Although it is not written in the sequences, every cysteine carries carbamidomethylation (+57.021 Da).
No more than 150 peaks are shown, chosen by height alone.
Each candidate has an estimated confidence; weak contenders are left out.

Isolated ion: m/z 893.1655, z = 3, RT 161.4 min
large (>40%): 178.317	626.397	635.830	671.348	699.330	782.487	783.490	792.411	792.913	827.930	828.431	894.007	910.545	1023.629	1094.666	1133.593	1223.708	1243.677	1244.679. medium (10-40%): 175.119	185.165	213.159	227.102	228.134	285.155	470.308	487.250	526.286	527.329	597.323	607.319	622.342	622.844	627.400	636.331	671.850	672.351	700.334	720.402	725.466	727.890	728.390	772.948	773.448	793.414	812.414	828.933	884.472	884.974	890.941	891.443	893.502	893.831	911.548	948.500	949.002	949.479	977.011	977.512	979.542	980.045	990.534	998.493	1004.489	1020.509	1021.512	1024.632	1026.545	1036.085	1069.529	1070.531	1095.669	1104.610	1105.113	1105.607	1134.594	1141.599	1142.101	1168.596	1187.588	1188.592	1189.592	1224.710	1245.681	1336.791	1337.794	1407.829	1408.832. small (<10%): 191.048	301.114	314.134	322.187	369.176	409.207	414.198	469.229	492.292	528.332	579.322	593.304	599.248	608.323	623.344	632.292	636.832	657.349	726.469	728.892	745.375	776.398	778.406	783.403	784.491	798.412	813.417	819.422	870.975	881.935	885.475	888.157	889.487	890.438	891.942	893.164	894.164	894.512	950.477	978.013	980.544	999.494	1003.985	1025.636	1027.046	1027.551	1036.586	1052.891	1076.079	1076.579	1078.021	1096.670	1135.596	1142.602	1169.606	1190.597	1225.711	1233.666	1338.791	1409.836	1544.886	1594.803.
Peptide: VLEQHINDAIHALEALQGVVGPVVR
Conf.: confident
Calculated mass: 2676.4711 Da
Error: +1.3 ppm
Intensity explained: 68%
Backbone bonds with an ion: 18 of 24
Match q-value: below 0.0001
Precursor neutral mass: 2676.475 Da
Order taken from the database: V1-L2, E3-H5, N7-D8, P22-V24
Ions assigned: 175.119 [y1+]; 185.165 [a2+]; 213.159 [b2+]; 228.134 [internal IN]; 285.155 [internal QGV]; 301.114 [internal NDA]; 322.187 [internal AIH]; 414.198 [internal INDA]; 470.308 [y4+]; 527.329 [y5+]; 528.332 [y5+ iso1]; 579.322 [a5+]; 607.319 [b5+]; 608.323 [b5+ iso1]; 626.397 [y6+]; 627.400 [y6+ iso1]; 635.830 [b11++]; 636.331 [b11++ iso1]; 636.832 [b11++ iso2]; 671.348 [b12++]; 671.850 [b12++ iso1]; 672.351 [b12++ iso2]; 720.402 [b6+]; 725.466 [y7+]; 726.469 [y7+ iso1]; 727.890 [b13++]; 728.390 [b13++ iso1]; 728.892 [b13++ iso2]; 772.948 [y15++]; 773.448 [y15++ iso1]; 782.487 [y8+]; 783.403 [b14-H2O++]; 783.490 [y8+ iso1]; 784.491 [y8+ iso2]; 792.411 [b14++]; 792.913 [b14++ iso1]; 793.414 [b14++ iso2]; 819.422 [b15-NH3++]; 827.930 [b15++]; 828.431 [b15++ iso1]; 828.933 [b15++ iso2]; 884.472 [b16++]; 884.974 [b16++ iso1]; 885.475 [b16++ iso2]; 893.164 [parent+++]; 893.502 [parent+++ iso1]; 893.831 [parent+++ iso2]; 894.164 [parent+++ iso3]; 910.545 [y9+]; 911.548 [y9+ iso1]; 948.500 [b17++]; 949.002 [b17++ iso1]; 949.479 [b8+]; 950.477 [b8+ iso1]; 977.011 [b18++]; 977.512 [b18++ iso1]; 978.013 [b18++ iso2]; 979.542 [y19++]; 980.045 [y19++ iso1]; 980.544 [y19++ iso2]; 1020.509 [b9+]; 1021.512 [b9+ iso1]; 1023.629 [y10+]; 1024.632 [y10+ iso1]; 1025.636 [y10+ iso2]; 1026.545 [b19++]; 1027.046 [b19++ iso1]; 1027.551 [b19++ iso2]; 1036.085 [y20++]; 1036.586 [y20++ iso1]; 1076.079 [b20++]; 1076.579 [b20++ iso1]; 1094.666 [y11+]; 1095.669 [y11+ iso1]; 1096.670 [y11+ iso2]; 1133.593 [b10+]; 1134.594 [b10+ iso1]; 1135.596 [b10+ iso2]; 1223.708 [y12+]; 1224.710 [y12+ iso1]; 1225.711 [y12+ iso2]; 1243.677 [b24-NH3++]; 1336.791 [y13+]; 1337.794 [y13+ iso1]; 1338.791 [y13+ iso2]; 1407.829 [y14+]; 1408.832 [y14+ iso1]; 1409.836 [y14+ iso2]; 1544.886 [y15+]

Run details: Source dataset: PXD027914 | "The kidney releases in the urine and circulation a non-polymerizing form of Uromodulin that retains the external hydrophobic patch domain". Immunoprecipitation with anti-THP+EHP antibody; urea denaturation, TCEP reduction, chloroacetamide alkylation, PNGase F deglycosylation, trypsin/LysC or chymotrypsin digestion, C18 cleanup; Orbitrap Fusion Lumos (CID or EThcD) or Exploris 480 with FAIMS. Sample conditions: organism: Homo sapiens; method: Orbitrap Fusion Lumos, trypsin digest, EThcD. Proteins were cut into peptides with trypsin. Frag. method: HCD.